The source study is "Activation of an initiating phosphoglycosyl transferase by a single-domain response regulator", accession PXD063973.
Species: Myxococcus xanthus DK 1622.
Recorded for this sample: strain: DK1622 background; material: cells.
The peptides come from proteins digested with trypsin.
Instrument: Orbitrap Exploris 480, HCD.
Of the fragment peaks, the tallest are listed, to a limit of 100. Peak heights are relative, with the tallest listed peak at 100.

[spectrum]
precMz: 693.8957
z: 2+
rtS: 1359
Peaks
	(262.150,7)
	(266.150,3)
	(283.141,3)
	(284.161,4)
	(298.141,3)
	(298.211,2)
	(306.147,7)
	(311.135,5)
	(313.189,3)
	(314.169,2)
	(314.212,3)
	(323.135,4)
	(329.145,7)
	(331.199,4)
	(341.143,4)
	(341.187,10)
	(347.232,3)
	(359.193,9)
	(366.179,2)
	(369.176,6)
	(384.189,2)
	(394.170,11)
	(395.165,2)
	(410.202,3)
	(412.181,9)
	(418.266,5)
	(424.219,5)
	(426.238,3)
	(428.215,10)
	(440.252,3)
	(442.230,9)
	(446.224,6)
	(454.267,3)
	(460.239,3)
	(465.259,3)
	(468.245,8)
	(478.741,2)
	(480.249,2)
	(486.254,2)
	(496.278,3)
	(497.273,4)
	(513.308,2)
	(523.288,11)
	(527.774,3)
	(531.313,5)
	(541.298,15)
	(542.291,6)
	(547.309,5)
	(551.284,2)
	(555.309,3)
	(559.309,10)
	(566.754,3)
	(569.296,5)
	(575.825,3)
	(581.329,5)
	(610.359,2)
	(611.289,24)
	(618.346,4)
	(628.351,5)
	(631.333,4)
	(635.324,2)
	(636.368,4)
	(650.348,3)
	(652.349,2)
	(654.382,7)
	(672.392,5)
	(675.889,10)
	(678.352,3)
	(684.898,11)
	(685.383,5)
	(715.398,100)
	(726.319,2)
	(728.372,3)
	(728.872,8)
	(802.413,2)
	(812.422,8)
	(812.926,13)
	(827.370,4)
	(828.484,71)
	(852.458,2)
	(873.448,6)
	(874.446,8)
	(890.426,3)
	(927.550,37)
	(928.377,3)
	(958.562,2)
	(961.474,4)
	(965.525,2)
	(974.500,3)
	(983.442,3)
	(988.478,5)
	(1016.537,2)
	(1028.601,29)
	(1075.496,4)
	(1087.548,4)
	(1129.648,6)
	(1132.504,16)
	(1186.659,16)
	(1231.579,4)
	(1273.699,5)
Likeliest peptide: LSGTTVLPAEAVTK
Posterior probability: 99%
Theoretical neutral mass: 1385.7766 Da | Source protein: Carboxyl-terminal protease family protein (MXAN_5808, Q1D078) | Species: Myxococcus xanthus | Order not shown by the fragments: V12-K14
Fragment matches: int PAE (298.141), a4 (331.199), y3 (347.232), b4 (359.193), int PAEA (369.176), y4 (418.266), b5-H2O (442.230), b5 (460.239), int PAEAV (468.245), a6 (531.313), b6-H2O (541.298), y5 (547.309), b6 (559.309), int PAEAVT (569.296), y6 (618.346), y13-H2O++ (628.351), b7-H2O (654.382), b7 (672.392), prec-NH3++ (685.383), y7 (715.398), y8 (828.484), y9 (927.550), y10 (1028.601), y11 (1129.648), y12 (1186.659), y13 (1273.699)